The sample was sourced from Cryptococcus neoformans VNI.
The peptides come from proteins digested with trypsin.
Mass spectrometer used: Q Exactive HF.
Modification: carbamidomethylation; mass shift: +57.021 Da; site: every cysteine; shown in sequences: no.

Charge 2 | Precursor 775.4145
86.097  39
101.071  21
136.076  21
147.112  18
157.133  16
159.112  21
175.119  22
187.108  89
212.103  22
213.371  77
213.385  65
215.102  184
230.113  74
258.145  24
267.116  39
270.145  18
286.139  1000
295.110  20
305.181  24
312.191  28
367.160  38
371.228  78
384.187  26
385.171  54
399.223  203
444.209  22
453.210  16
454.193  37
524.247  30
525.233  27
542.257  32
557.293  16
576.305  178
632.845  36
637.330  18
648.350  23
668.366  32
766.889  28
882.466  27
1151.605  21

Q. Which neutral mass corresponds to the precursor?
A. Multiplying (m/z − 1.00728) by 2 gives a neutral mass of 1548.814 Da.

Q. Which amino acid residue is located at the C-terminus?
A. Residue: lysine (K).

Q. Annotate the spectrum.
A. {"y1+": 147.11, "y3+": 305.18, "y6+": 648.35, "y8+": 882.47, "y11+": 1151.61, "y11++": 576.31, "y12++": 632.85, "b2+": 215.10, "b3+": 286.14, "b4+": 399.22, "b7+": 668.37, "a2+": 187.11, "a3+": 258.15, "a4+": 371.23, "internal PTA": 270.15, "internal LPT": 312.19, "L/I immonium": 86.10}

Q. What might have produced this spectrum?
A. DVALPTAPHTEISAK
How sure: 0.99

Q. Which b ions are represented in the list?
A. b2, b3, b4 and b7.